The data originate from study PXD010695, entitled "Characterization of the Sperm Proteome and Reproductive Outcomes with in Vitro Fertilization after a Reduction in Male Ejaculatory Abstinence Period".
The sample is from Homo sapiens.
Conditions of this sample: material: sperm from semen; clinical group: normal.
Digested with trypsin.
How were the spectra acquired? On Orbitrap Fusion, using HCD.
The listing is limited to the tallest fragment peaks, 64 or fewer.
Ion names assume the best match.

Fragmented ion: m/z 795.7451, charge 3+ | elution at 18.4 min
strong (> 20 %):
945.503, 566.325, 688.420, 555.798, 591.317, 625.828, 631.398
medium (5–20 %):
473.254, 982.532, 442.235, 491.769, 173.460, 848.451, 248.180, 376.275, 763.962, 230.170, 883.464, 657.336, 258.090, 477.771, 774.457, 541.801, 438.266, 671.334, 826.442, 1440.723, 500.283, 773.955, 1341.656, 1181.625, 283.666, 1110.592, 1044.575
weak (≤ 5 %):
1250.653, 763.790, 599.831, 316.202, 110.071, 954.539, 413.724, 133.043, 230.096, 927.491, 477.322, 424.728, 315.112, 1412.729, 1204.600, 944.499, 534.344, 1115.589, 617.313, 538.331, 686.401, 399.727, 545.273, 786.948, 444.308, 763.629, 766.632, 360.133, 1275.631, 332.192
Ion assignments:
110.071	immonium H
133.043	immonium C(cam)
230.096	int(PC[Carbamidomethyl]-CO)
230.170	cleaved tag
258.090	int(PC[Carbamidomethyl])
283.666	b3^2+
315.112	int(PC[Carbamidomethyl]G)
316.202	y4^2+
332.192	b4^2+
360.133	int(QAC[Carbamidomethyl])
376.275	y1
413.724	b5^2+
424.728	y6^2+
438.266	b2
442.235	b6^2+
473.254	y7^2+
477.322	y2
491.769	b7^2+
534.344	y3
538.331	a3
545.273	int(PYGVQ)
555.798	b8^2+
566.325	b3
591.317	b9^2+
631.398	y4
671.334	b10^2+
688.420	y5
826.442	b5
848.451	y6
883.464	b6
927.491	y7-H2O
945.503	y7
954.539	a7
982.532	b7
1044.575	y8
1110.592	b8
1181.625	b9
1204.600	y9
1275.631	y10
1341.656	b10
1412.729	a11
1440.723	b11
ID: [TMT6plex]-AHQPYGVQAC[Carbamidomethyl]VPC[Carbamidomethyl]GPGTK[TMT6plex]
Match probability: 0.99
Modifications: a TMT 6/10/11-plex tag on the N-terminus, carbamidomethylation on C10, carbamidomethylation on C13 and a TMT 6/10/11-plex tag on K18 | Calculated monoisotopic mass: 2384.2135 Da